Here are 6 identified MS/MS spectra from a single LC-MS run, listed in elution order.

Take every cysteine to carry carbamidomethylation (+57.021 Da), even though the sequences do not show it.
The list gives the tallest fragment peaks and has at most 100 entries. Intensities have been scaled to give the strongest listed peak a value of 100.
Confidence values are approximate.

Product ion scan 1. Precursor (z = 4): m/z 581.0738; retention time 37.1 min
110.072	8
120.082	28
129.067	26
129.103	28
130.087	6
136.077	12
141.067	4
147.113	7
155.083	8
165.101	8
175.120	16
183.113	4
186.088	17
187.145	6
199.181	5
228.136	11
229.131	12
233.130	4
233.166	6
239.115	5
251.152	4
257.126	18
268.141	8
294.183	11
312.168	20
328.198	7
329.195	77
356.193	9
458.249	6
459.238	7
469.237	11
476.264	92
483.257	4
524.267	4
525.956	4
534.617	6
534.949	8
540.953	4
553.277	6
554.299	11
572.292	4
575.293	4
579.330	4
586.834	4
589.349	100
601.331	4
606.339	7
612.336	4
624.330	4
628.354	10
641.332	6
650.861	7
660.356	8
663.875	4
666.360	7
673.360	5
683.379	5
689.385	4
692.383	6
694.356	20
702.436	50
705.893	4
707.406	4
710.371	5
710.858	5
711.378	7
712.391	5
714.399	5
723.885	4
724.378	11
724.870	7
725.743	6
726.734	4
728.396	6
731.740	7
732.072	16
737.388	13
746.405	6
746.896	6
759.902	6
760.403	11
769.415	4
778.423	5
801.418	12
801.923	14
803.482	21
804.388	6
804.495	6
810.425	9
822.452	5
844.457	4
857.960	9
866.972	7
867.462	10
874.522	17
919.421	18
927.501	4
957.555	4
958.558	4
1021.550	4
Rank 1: GAGAVIHTHSKAAVM(ox)ATLLFPGR (99%)
Fragment matches: imm H 110.072, imm F 120.082, b2 129.067, int PG 155.083, y3^2 165.101, y1 175.120, b3 186.088, int GAV 228.136, a4 229.131, b4-H2O 239.115, int IH 251.152, b4 257.126, y3-NH3 312.168, a5 328.198, y3 329.195, b5 356.193, y4-NH3 459.238, y4 476.264, b15^3 483.257, y5 589.349, b13^2 601.331, b7 606.339, b14^2 650.861, y6 702.436, b15^2 724.378, y21^3 731.740, y21^3 isotope 732.072, b16^2 759.902, b17-H2O^2 801.418, b17-H2O^2 isotope 801.923, y7 803.482, b17^2 810.425, b18-H2O^2 857.960, b18^2 866.972, y8 874.522, y9-CH4SO 957.555, y9-CH4SO isotope 958.558, y9 1021.550

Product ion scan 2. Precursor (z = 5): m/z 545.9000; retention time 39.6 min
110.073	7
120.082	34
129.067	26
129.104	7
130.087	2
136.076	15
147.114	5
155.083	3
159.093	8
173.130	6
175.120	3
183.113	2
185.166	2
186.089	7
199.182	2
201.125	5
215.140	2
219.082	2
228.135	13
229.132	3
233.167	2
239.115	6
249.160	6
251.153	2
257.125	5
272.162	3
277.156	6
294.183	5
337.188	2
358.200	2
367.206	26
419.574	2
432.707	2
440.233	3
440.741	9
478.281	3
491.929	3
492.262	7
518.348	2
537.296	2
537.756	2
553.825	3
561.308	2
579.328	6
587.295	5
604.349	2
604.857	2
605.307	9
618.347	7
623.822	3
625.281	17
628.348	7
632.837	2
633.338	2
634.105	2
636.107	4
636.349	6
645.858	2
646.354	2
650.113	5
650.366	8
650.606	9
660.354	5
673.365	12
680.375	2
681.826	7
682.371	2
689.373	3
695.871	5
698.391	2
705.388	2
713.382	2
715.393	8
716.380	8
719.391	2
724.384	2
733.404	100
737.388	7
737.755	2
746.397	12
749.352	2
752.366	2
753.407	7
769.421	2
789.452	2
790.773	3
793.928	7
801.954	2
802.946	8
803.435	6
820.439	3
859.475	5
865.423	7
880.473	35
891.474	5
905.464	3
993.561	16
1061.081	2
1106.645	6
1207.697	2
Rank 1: GAGAVIHTHSKAAVM(ox)ATLLFPGREFK (99%)
Fragment matches: imm H 110.073, imm F 120.082, b2 129.067, y1-H2O 129.104, y1-NH3 130.087, y1 147.114, int PG 155.083, b3 186.089, int TL 215.140, int M(ox)A 219.082, int GAV 228.135, a4 229.132, b4-H2O 239.115, int IH 251.153, b4 257.125, y2-NH3 277.156, y2 294.183, y6-H2O^2 358.200, y6^2 367.206, y7^2 440.741, y9^2 553.825, y4 579.328, int PGREF 587.295, y10^2 604.349, y5-H2O 618.347, y5 636.349, b8-H2O 689.373, y12^2 713.382, y6-H2O 715.393, b15^2 724.384, y6 733.404, y21^3 790.773, y7 880.473, y8 993.561, y9 1106.645, y10 1207.697

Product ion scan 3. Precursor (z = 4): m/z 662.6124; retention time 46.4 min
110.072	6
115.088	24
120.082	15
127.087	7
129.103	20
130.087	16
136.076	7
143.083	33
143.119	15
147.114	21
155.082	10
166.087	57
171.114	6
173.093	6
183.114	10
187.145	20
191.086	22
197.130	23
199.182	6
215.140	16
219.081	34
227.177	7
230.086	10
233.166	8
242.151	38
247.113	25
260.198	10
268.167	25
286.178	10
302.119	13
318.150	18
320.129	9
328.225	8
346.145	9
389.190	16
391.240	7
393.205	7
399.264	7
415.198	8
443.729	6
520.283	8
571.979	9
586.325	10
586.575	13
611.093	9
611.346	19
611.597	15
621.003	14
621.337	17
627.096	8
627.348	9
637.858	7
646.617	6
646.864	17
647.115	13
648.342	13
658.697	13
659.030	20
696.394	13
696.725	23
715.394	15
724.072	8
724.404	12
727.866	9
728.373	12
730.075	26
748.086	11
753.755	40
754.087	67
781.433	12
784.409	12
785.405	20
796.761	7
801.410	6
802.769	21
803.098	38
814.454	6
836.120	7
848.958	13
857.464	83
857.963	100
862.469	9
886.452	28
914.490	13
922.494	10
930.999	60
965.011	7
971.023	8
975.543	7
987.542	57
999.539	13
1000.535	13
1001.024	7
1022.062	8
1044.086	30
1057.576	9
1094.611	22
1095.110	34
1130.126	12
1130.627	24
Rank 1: AAVM(ox)ATLLFPGREFKITHQEMIK (99%)
Fragment matches: imm H 110.072, a2 115.088, imm F 120.082, int PG-CO 127.087, y1-H2O 129.103, y1-NH3 130.087, b2 143.083, int AV-CO 143.119, y1 147.114, int PG 155.082, int AV 171.114, int AT 173.093, int TL-CO 187.145, int M(ox)A-CO 191.086, int TL-H2O 197.130, int LL-CO 199.182, int TL 215.140, int M(ox)A 219.081, int LL 227.177, b3 242.151, int VM(ox) 247.113, y2 260.198, int ATL-H2O 268.167, int ATL 286.178, int M(ox)AT-H2O 302.119, int AVM(ox) 318.150, int M(ox)AT 320.129, int TLL 328.225, b4 389.190, y3 391.240, y6^2 393.205, int ATLL 399.264, y7^2 443.729, y4 520.283, y14^3 571.979, y15^3 621.003, y15^3 isotope 621.337, y21^4 627.096, y21^4 isotope 627.348, y10^2 637.858, prec-CH4SO^4 646.617, prec-CH4SO^4 isotope 646.864, prec-CH4SO^4 2nd isotope 647.115, y5 648.342, y16^3 658.697, y16^3 isotope 659.030, y17^3 696.394, y17^3 isotope 696.725, int PGREFK 715.394, y18^3 730.075, y19^3 753.755, y19^3 isotope 754.087, y6 785.405, y20^3 802.769, y20^3 isotope 803.098, y14-NH3^2 848.958, y14^2 857.464, y14^2 isotope 857.963, y7 886.452, y15-NH3^2 922.494, y15^2 930.999, y16^2 987.542, y8 999.539, y8 isotope 1000.535, y17^2 1044.086, y18^2 1094.611, y18^2 isotope 1095.110, y19^2 1130.126, y19^2 isotope 1130.627

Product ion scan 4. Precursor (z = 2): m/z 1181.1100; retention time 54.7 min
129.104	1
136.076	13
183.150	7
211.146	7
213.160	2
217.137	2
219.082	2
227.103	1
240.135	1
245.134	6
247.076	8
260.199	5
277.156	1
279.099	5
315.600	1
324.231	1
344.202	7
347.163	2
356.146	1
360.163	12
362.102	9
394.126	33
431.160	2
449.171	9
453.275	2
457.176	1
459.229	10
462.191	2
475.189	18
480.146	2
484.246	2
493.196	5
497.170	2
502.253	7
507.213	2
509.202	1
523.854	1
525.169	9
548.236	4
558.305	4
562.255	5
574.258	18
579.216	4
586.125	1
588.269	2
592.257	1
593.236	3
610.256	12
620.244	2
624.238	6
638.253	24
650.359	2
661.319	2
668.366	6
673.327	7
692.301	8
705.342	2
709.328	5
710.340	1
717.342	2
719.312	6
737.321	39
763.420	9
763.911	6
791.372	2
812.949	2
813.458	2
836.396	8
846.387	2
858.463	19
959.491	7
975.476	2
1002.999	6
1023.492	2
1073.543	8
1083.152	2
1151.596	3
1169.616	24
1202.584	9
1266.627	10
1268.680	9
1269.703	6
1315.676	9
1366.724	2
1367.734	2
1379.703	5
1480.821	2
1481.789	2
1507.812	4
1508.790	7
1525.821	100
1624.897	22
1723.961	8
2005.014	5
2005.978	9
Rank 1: YDDMLVVPIIENTPEEKDLK (99%)
Fragment matches: y1-H2O 129.104, imm Y 136.076, int PI-CO 183.150, int PI 211.146, int LV 213.160, int ML-CO 217.137, int DM-CO 219.082, int PE 227.103, int ML 245.134, int DM 247.076, y2 260.199, b2 279.099, int PII 324.231, int MLV 344.202, int PEE 356.146, int DML 360.163, int DDM 362.102, b3 394.126, int PIIE 453.275, int DMLV 459.229, int DDML 475.189, int PEEK 484.246, a4 497.170, b4 525.169, a5 610.256, b5-H2O 620.244, b5 638.253, int PIIENT 668.366, a6 709.328, b6-H2O 719.312, b6 737.321, y13^2 763.420, y14^2 812.949, y14^2 isotope 813.458, b7 836.396, y7 858.463, y9 1073.543, y10 1202.584, y11 1315.676, y13-H2O 1507.812, y13-NH3 1508.790, y13 1525.821, y14 1624.897, y15 1723.961

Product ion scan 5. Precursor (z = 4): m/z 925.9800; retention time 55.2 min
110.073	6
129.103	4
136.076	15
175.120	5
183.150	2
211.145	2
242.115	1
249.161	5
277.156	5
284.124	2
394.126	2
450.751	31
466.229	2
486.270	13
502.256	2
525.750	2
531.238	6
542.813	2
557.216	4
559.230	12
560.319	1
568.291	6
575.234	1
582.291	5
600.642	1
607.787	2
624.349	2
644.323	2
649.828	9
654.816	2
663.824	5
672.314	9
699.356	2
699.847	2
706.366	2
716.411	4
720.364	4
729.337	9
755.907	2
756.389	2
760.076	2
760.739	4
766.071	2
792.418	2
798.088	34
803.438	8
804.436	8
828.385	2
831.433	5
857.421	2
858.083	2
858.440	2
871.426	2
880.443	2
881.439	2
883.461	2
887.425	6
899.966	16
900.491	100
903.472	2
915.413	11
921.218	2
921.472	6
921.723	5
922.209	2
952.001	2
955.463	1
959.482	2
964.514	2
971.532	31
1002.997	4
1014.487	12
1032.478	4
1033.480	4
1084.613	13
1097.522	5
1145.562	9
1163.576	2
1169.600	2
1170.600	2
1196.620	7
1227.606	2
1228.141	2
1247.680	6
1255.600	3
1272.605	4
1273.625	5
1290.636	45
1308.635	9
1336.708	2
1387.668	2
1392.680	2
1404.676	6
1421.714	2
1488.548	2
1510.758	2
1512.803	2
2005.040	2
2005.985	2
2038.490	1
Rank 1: QFYHLGWVTGTGGGISLKHGDEIYIAPSGVQKER (90%)
Fragment matches: imm H 110.073, imm Y 136.076, y1 175.120, int PSG 242.115, int IY-CO 249.161, int IY 277.156, y8^2 450.751, y9^2 486.270, y10^2 542.813, b4-NH3 559.230, y4 560.319, y11^2 624.349, b5-NH3 672.314, y6 716.411, b6-NH3 729.337, y7 803.438, y23^3 804.436, y15^2 831.433, y8-NH3 883.461, y16^2 899.966, y8 900.491, b7-NH3 915.413, prec-H2O^4 921.472, prec-NH3^4 921.723, b18^2 952.001, y9 971.532, b8-NH3 1014.487, y10 1084.613, b23^2 1227.606, y11 1247.680, b11 1290.636, b13 1404.676

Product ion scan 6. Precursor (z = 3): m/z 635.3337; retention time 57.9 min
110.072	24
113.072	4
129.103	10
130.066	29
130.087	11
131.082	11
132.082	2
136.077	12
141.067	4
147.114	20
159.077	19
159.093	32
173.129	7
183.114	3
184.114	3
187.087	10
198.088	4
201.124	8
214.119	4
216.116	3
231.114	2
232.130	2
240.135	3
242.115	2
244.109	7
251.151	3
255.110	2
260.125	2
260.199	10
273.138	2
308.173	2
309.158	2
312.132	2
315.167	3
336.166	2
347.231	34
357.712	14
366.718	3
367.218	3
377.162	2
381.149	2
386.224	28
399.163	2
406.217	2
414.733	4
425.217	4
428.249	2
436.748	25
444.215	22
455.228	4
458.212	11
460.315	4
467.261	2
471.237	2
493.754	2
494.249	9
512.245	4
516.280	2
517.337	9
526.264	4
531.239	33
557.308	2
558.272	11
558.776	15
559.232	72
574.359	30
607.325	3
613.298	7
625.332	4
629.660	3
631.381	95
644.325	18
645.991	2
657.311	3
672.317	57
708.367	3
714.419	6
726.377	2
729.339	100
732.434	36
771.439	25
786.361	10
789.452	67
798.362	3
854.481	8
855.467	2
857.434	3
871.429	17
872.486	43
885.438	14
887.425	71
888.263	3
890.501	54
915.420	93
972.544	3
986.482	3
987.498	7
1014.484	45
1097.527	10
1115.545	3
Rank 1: (pyro)-QFYHLGWVTGTGGGISLK (99%)
Fragment matches: imm H 110.072, y1-H2O 129.103, y1-NH3 130.087, int TG-CO 131.082, imm Y 136.077, int TG-H2O 141.067, y1 147.114, int TG 159.077, imm W 159.093, int VT-CO 173.129, int VT-H2O 183.114, int VT 201.124, int GW-CO 216.116, a2 231.114, int TGT-H2O 242.115, int GW 244.109, int HL 251.151, int TGT 260.125, y2 260.199, int HLG 308.173, int GGIS 315.167, y3 347.231, y8-H2O^2 357.712, y8^2 366.718, y9-H2O^2 386.224, y10-H2O^2 436.748, b7^2 458.212, y4 460.315, int YHLG 471.237, y5 517.337, a4 531.239, b9^2 558.272, b9^2 isotope 558.776, b4 559.232, y6 574.359, prec-NH3^3 629.660, y7 631.381, a5 644.325, b12-NH3^2 657.311, b5 672.317, y8-H2O 714.419, b6 729.339, y8 732.434, y9-H2O 771.439, y9 789.452, y10-H2O 872.486, a7 887.425, y10 890.501, b7 915.420, y11-NH3 972.544, b8 1014.484, b9-H2O 1097.527, b9 1115.545

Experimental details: Sample organism: Homo sapiens. Protease: trypsin. Note that fragmentation was by HCD.